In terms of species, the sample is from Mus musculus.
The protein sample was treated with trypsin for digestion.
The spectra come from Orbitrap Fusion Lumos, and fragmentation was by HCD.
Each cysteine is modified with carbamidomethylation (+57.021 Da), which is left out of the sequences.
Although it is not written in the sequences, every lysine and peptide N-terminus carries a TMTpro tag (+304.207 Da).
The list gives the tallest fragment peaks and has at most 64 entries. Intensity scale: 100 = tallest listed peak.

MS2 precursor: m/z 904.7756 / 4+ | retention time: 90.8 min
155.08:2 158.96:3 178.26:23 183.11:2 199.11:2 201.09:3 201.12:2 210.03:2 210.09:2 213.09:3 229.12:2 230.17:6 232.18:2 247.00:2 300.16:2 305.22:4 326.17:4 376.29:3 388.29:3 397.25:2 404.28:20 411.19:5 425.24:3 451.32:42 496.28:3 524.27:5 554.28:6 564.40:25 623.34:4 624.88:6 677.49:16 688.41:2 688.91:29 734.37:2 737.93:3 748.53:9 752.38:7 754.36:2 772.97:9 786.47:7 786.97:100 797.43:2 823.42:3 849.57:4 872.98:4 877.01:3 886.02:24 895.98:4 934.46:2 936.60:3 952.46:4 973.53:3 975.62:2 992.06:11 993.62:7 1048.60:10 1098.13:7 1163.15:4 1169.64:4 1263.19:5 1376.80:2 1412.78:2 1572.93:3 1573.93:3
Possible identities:
  VPGEEKQPVPTPDLVEAEVGSTALLK (firm)
Monoisotopic mass: 3615.0593 Da; Precursor mass error: +3.9 ppm; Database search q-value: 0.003; From protein: Cell surface glycoprotein MUC18 (Mcam, Q8R2Y2); Protein's organism: Mus musculus; Cleavage: one end was not made by the enzyme; Order not fixed by the main ion series: P2-K6, P8-V9, P10-T11, P12-D13, E16-V19
Explained peaks:
155.08 PG internal
199.11 PT internal
201.09 EA internal
201.12 DL-28 internal
213.09 PD internal
229.12 DL internal
300.16 VEA internal
305.22 cleaved tag
326.17 PDL internal
376.29 a1
404.28 b1
411.19 PTPD internal
425.24 PDLV internal
451.32 y1
524.27 PTPDL internal
554.28 PDLVE internal
564.40 y2
623.34 PTPDLV internal
624.88 b6^2
677.49 y3
688.91 b7^2
748.53 y4
786.97 b9^2
849.57 y5
877.01 b11-18^2
886.02 b11^2
936.60 y6
973.53 PGEEKQ internal
975.62 y7-18
992.06 b13^2
993.62 y7
1048.60 b14^2
1098.13 b15^2
1376.80 b7
1572.93 b9
1573.93 b9 isotope